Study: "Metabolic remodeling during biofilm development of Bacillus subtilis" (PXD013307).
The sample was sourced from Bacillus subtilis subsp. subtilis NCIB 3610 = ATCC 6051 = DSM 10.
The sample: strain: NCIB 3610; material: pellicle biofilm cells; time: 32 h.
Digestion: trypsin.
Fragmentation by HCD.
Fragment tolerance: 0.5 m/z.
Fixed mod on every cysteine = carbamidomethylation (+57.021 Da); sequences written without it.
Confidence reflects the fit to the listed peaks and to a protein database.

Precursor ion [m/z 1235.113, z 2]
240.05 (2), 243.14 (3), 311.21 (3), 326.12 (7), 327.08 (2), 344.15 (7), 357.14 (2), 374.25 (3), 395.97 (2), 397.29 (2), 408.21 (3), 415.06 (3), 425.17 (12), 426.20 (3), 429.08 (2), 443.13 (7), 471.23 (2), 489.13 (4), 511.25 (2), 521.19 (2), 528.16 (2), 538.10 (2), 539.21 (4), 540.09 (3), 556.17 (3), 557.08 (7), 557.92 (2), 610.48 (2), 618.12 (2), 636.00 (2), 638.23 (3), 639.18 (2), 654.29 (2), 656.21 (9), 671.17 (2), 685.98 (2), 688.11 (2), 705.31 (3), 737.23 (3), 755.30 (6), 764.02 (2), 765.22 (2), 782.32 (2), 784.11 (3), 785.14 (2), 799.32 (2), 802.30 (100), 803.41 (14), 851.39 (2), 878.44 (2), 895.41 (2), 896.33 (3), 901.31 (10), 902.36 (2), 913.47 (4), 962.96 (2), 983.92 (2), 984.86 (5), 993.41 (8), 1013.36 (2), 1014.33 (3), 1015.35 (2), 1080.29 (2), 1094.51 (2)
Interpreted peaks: y3 = 374.25 | y4 = 489.13 | y5 = 618.12 | y6 = 705.31 | y7 = 802.30 | y8 = 901.31 | y9 = 1014.33 | b3 = 243.14 | b4 = 344.15 | b5 = 443.13 | b6 = 556.17 | b7 = 671.17 | b8 = 799.32 | b9 = 913.47 | y4-H2O = 471.23 | b4-H2O = 326.12 | b5-H2O = 425.17 | b6-H2O = 538.10 | b6-NH3 = 539.21 | b9-H2O = 895.41 | b9-NH3 = 896.33 | b10-NH3 = 993.41 | a5 = 415.06 | y7+i = 803.41 | y8+i = 902.36 | y9+i = 1015.35
Ranking: {"NAGTVIDQNPSAGTELVPSEDQVK": "99%"}
PTMs: none | Molecular formula: C103H169N29O41 | Theoretical neutral mass: 2468.2031 Da | Intensity explained: 69% | Bonds covered: 14 of 23 | Organism: Bacillus subtilis | Observed mass: 2468.211 Da